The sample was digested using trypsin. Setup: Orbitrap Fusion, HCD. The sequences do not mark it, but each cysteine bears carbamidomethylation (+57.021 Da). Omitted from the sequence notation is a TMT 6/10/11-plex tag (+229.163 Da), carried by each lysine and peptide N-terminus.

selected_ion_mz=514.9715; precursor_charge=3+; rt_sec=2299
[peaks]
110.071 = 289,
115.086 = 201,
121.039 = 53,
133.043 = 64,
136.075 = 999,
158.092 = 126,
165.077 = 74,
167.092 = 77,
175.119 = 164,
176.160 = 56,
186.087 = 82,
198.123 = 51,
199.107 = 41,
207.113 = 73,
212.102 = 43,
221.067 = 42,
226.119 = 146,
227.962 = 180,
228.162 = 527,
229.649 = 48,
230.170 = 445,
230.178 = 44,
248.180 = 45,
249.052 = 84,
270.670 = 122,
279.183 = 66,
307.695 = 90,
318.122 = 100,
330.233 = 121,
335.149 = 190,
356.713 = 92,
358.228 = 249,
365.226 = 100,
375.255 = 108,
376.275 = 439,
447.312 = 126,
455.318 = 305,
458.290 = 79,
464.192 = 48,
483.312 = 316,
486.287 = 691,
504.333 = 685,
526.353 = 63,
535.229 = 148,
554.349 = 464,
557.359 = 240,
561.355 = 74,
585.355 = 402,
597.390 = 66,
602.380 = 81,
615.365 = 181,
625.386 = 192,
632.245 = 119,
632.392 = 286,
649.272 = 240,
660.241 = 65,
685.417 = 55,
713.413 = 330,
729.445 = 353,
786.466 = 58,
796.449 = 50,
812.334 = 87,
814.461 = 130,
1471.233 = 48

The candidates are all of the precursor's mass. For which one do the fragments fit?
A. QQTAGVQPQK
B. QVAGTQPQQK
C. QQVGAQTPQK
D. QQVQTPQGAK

The answer is D.

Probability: 99%
Identified fragments:
486.29 b2
504.33 y3
230.17 tag ion
376.28 y1
585.36 b3
729.45 y5
713.41 b4
632.39 y4
358.23 b1
557.36 a3
615.37 y4-NH3
814.46 b5
447.31 y2
330.23 a1
365.23 y5(2+)
356.71 y5-NH3(2+)
458.29 a2
786.47 a5
685.42 a4
796.45 b5-H2O